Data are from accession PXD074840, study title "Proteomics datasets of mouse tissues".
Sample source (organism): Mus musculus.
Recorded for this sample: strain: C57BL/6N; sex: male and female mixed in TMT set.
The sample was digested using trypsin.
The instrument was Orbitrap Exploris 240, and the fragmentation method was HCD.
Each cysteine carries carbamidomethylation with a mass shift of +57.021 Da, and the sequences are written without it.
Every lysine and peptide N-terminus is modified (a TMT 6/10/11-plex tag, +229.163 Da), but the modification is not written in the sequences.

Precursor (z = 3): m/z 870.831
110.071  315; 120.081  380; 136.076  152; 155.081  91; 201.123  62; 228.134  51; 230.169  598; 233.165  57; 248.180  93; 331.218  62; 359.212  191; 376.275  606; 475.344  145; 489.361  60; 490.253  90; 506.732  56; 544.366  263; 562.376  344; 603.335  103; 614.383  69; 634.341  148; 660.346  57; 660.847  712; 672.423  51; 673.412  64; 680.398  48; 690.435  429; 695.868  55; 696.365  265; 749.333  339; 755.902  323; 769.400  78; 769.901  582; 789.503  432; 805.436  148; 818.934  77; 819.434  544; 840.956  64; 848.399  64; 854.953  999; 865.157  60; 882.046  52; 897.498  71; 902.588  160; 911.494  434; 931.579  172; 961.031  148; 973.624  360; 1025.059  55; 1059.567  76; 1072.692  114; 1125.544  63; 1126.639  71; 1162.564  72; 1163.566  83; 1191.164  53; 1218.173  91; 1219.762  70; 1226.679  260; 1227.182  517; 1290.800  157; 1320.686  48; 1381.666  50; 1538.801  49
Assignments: y(1) = 376.28; y(2) = 475.34; y(3) = 562.38; y(4) = 690.44; y(5) = 789.50; y(6) = 902.59; y(7) = 973.62; y(8) = 1072.69; y(9) = 1219.76; y(10) = 1290.80; y(12)²⁺ = 882.05; y(13)²⁺ = 931.58; y(17)²⁺ = 1126.64; b(1) = 359.21; b(2) = 490.25; b(5) = 749.33; b(6) = 848.40; b(7)²⁺ = 603.34; b(8) = 1320.69; b(8)²⁺ = 660.85; b(9)²⁺ = 696.37; b(10) = 1538.80; b(10)²⁺ = 769.90; b(11)²⁺ = 819.43; b(12)²⁺ = 854.95; b(13)²⁺ = 911.49; b(14)²⁺ = 961.03; b(15)²⁺ = 1025.06; y(3)-H2O = 544.37; y(4)-H2O = 672.42; y(4)-NH3 = 673.41; b(16)-H2O²⁺ = 1059.57; a(1) = 331.22; precursor-NH3³⁺ = 865.16; int. VQ = 228.13; immonium F = 120.08; intact tag = 230.17
Suggested sequence: EMSGDVKDAFVAIVQSVK
Probability correct: 99%
Modifications: only the fixed ones | Matched intensity: 74% | Cleavages seen: 15 of 17 | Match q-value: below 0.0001 | From protein: Annexin A6 (Anxa6, P14824) | Position in protein: 581-598 | Organism: Mus musculus | Measured neutral mass: 2609.471 Da